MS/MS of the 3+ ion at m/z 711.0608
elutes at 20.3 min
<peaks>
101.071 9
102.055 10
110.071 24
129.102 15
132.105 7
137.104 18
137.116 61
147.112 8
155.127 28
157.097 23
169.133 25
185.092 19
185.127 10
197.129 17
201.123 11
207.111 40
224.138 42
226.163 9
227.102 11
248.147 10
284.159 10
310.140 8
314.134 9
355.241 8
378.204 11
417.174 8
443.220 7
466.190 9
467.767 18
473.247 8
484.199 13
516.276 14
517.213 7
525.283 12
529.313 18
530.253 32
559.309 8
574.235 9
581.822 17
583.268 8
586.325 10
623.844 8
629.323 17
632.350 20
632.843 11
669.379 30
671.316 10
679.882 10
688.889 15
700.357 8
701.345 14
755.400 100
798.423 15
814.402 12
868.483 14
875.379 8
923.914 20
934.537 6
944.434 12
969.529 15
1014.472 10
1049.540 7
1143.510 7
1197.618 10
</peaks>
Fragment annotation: 155.127 y1 | 355.241 y3 | 529.313 y5 | 755.400 y7 | 378.204 y7²⁺ | 868.483 y8 | 969.529 y9 | 224.138 b2 | 669.379 b6 | 798.423 b7 | 934.537 b8 | 467.767 b8²⁺ | 1049.540 b9 | 525.283 b9²⁺ | 581.822 b10²⁺ | 632.350 b11²⁺ | 688.889 b12²⁺ | 137.116 y1-H2O | 207.111 b2-NH3 | 516.276 b9-H2O²⁺ | 623.844 b11-NH3²⁺ | 679.882 b12-H2O²⁺ | 201.123 internal-TV | 227.102 internal-PE | 314.134 internal-PES | 102.055 imm(E)
Match: GR(+10.01)PPK(+8.01)DEK(+8.01)DLTIPESSTVK(+8.01) (prob. 0.99)
Modifications: a heavy SILAC label on R2, a heavy SILAC label on K5, a heavy SILAC label on K8 and a heavy SILAC label on K19; Elemental formula: C66[13C]24H153N15[15N]10O32; Precursor error: -0.8 ppm; Organism: Homo sapiens

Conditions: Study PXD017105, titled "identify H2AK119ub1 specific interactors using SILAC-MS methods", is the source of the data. Taxon: Homo sapiens. Recorded for this sample: strain: HEK293T; material: nuclear extract pull-down; extract: mononucleosome pull-down, in-gel digest; bait: H2AK119ub1 mononucleosome and unmodified H2A mononucleosome mixed. Proteins were subjected to digestion with trypsin. MS2 spectra: HCD, acquired on Q Exactive.